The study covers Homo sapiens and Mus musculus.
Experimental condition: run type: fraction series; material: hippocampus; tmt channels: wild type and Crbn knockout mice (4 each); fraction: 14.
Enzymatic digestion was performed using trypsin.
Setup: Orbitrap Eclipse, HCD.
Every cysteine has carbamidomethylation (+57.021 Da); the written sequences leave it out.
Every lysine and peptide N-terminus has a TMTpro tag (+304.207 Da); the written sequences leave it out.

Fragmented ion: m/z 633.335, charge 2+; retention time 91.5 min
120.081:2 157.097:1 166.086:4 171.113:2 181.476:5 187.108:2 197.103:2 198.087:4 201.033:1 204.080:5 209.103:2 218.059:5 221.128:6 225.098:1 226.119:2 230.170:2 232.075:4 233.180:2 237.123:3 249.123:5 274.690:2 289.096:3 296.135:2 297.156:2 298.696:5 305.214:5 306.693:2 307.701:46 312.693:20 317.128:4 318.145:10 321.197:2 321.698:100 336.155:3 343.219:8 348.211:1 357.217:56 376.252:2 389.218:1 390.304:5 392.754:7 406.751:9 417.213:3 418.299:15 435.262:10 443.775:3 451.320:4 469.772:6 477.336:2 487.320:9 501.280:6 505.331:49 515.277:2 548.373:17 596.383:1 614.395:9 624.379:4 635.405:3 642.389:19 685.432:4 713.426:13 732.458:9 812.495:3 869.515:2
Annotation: 166.09: y1; 237.12: y2; 418.30: b1; 505.33: b2; 642.39: b3; 713.43: b4; 357.22: b4²⁺; 812.50: b5; 406.75: b5²⁺; 869.52: b6; 435.26: b6²⁺; 515.28: b7²⁺; 487.32: b2-H2O; 624.38: b3-H2O; 348.21: b4-H2O²⁺; 390.30: a1; 477.34: a2; 614.40: a3; 685.43: a4; 289.10: int. GCA; 296.14: int. SHA; 317.13: int. VGC; 120.08: F immonium; 305.21: whole tag
Putative peptide: LSHAVGCAF - 0.99
Formula: C50[13C]7H89N13[15N]2O15S
Calculated mass: 1264.6559 Da
Share of listed intensity explained: 43%
Bond coverage: 8 of 8
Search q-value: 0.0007
Neutral mass: 1264.655 Da
Peptide ends: one end was not made by the enzyme